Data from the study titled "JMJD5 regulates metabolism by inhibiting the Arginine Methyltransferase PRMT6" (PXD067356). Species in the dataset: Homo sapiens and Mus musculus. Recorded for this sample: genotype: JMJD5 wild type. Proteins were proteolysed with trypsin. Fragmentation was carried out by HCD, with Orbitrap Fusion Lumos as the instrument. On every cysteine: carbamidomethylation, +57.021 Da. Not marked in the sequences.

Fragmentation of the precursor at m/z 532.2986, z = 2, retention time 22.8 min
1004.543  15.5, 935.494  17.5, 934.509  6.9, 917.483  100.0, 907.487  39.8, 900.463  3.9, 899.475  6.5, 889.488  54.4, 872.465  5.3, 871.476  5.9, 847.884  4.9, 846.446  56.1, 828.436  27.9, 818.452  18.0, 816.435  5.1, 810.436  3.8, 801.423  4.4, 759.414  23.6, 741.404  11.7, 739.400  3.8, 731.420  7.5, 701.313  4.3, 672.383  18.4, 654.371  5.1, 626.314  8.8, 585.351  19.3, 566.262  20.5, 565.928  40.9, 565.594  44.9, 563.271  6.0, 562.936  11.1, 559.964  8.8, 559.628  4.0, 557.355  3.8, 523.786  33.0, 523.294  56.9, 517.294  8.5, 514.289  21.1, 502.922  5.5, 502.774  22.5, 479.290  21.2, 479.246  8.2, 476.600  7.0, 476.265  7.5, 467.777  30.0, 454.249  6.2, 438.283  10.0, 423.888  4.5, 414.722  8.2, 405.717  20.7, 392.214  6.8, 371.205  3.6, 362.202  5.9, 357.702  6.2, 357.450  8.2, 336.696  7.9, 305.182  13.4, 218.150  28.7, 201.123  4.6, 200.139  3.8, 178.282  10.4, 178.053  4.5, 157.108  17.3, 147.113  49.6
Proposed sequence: RPALFSSSAK [near certain, 99%]
Modified residues: none
Chemical formula: C47H78N14O14
Calculated monoisotopic mass: 1062.5822 Da
Precursor error: +0.4 ppm
Cleavages seen: 9 of 9
Taxon: Homo sapiens
Matched peaks:
- 147.11: y1
- 200.14: y2-H2O
- 201.12: y2-NH3
- 218.15: y2
- 305.18: y3
- 336.70: b6^2
- 371.21: b7-H2O^2
- 392.21: y4
- 414.72: b8-H2O^2
- 438.28: b4
- 454.25: y9^2
- 479.25: y5
- 523.29: precursor-H2O^2
- 523.79: precursor-NH3^2
- 557.36: a5
- 585.35: b5
- 626.31: y6
- 654.37: b6-H2O
- 672.38: b6
- 731.42: a7
- 739.40: y7
- 741.40: b7-H2O
- 759.41: b7
- 810.44: y8
- 818.45: a8
- 828.44: b8-H2O
- 846.45: b8
- 889.49: a9
- 899.48: b9-H2O
- 900.46: b9-NH3
- 907.49: y9
- 917.48: b9